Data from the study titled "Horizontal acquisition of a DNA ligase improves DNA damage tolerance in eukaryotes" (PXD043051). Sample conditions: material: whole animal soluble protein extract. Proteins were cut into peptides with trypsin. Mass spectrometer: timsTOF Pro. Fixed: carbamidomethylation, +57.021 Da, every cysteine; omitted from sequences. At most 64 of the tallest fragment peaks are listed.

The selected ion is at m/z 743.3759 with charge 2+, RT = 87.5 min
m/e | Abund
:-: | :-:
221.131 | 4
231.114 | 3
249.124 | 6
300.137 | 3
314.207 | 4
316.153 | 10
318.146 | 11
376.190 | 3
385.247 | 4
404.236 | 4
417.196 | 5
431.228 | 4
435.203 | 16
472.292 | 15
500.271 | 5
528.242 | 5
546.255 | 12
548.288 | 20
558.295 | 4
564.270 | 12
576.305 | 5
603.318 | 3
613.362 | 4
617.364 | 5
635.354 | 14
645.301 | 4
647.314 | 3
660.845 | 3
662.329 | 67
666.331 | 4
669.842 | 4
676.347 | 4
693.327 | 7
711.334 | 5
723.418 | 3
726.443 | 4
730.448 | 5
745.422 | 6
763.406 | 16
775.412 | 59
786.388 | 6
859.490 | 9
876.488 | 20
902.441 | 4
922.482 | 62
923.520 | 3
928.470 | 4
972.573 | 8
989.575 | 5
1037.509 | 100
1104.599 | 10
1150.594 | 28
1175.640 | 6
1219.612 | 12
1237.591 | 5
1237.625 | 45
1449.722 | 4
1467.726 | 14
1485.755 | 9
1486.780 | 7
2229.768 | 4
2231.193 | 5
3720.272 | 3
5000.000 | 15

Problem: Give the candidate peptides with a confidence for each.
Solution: FTSLDFINLMER
Probability: 0.99
Also possible: n/a

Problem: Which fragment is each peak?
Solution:
- y3, 435.20
- y4, 548.29
- y5, 662.33
- y6, 775.41
- y7, 922.48
- y8, 1037.51
- y9, 1150.59
- y10, 1237.63
- y11++, 669.84
- b2, 249.12
- b5, 564.27
- b6, 711.33
- y3-H2O, 417.20
- y5-NH3, 645.30
- y10-H2O, 1219.61
- b2-H2O, 231.11
- b3-H2O, 318.15
- b4-H2O, 431.23
- b5-H2O, 546.26
- b6-H2O, 693.33
- a2, 221.13
- internal-SLD, 316.15
- internal-LDF, 376.19